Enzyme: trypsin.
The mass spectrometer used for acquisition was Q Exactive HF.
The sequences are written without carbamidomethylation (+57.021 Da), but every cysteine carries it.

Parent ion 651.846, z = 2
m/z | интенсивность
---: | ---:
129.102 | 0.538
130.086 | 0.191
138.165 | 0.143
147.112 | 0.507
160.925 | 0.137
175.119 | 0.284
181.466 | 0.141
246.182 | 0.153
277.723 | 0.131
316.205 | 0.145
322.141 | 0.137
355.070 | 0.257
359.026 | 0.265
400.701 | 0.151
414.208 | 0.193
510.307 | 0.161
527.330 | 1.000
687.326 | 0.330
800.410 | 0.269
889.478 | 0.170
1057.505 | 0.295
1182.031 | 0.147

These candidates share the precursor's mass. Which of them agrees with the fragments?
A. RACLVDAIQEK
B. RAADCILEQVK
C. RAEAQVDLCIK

Pick B, RAADCILEQVK. For the b and y ions, the match counts are 1 for A, 8 for B and 1 for C.

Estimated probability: 99%
Assigned peaks:
- 147.112: y1+
- 246.182: y2+
- 889.478: y7+
- 414.208: b4+
- 687.326: b6+
- 800.410: b7+
- 400.701: b7++
- 1057.505: b9+
- 129.102: y1-H2O+
- 130.086: y1-NH3+